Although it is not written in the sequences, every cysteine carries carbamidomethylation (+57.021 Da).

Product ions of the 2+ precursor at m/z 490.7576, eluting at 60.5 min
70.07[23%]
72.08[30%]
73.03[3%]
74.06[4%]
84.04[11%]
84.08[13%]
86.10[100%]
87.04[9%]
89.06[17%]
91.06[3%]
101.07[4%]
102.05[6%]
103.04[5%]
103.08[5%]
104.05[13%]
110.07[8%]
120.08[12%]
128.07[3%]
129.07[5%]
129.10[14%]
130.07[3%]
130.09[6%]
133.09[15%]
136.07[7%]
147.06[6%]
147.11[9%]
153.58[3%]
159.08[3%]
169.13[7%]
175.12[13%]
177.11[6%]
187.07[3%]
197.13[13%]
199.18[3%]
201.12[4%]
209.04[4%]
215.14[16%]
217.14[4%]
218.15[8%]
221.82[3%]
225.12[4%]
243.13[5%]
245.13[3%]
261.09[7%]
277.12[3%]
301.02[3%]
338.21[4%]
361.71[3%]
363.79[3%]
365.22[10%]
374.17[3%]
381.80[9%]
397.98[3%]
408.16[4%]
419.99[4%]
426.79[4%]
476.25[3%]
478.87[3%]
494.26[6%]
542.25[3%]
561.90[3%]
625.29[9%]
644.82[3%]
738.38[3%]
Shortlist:
- ELLMEFAK (very high)
Formula: C45H73N9O13S; Calculated mass: 979.5049 Da; Share of listed intensity explained: 53%; Backbone bonds with an ion: 6 of 7; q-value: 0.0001; From protein: Chaperone protein DnaJ (dnaJ, A0A0K2GD60); Order not shown by the fragments: E1-L2
Fragment matches: 147.11 (y1 +K) | 218.15 (y2 +A) | 365.22 (y3 +F) | 494.26 (y4 +E) | 625.29 (y5 +M) | 738.38 (y6 +L) | 243.13 (b2 +EL) | 129.10 (y1-H2O) | 130.09 (y1-NH3) | 201.12 (y2-NH3) | 476.25 (y4-H2O) | 225.12 (b2-H2O) | 338.21 (b3-H2O) | 102.05 (a1) | 215.14 (a2) | 217.14 (int LM-CO) | 245.13 (int LM) | 261.09 (int ME) | 277.12 (int EF) | 374.17 (int LME) | 408.16 (int MEF) | 84.04 (immonium E-H2O) | 84.08 (immonium K-NH3) | 86.10 (immonium L/I) | 104.05 (immonium M) | 120.08 (immonium F)

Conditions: The sample was taken from Nitrospira moscoviensis. Conditions of this sample: run type: fraction series; strain: M-1; genome: NZ_CP011801.1; material: cells; medium: NOB mineral salts medium with nitrite; setting: membrane bioreactor, steady state; extract: soluble protein fraction, high pH reversed-phase fractionated; fraction: high pH fraction 4. Peptides were produced with trypsin as the protease. Note that the instrument was Q Exactive.